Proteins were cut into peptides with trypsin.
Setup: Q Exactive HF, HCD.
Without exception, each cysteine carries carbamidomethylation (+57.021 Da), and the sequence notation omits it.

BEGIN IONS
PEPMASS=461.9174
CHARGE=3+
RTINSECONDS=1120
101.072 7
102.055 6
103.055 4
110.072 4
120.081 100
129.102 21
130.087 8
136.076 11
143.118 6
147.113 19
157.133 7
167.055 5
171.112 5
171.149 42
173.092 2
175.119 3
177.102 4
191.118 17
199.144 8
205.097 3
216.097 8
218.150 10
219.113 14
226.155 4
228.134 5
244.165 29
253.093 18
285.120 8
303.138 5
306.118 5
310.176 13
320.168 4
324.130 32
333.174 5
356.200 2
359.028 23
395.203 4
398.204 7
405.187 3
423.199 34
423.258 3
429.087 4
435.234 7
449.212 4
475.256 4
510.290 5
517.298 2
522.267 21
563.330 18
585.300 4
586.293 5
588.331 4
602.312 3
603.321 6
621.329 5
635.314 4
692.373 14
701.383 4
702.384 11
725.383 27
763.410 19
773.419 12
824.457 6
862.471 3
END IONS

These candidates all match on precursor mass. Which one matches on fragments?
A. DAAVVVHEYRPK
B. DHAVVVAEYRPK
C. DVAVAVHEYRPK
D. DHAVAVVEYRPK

B. Count of matched b and y ions: 4 for A, 11 for B, 4 for C and 7 for D.

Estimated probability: 99%
Interpreted peaks: {"147.11": "y1+", "244.17": "y2+", "563.33": "y4+", "763.41": "y6+", "862.47": "y7+", "253.09": "b2+", "324.13": "b3+", "423.20": "b4+", "522.27": "b5+", "621.33": "b6+", "692.37": "b7+", "129.10": "y1-H2O+", "130.09": "y1-NH3+", "226.16": "y2-H2O+", "306.12": "b3-H2O+", "405.19": "b4-H2O+", "603.32": "b6-H2O+", "395.20": "a4+", "449.21": "internal EYR", "102.06": "imm E", "110.07": "imm H", "136.08": "imm Y"}
Probable second peptide in the scan: VVSQSLYK [z=2] - b2+ 199.14, y2+ 310.18, y3+ 423.26, y4+ 510.29, y6+ 725.38, y7+ 824.46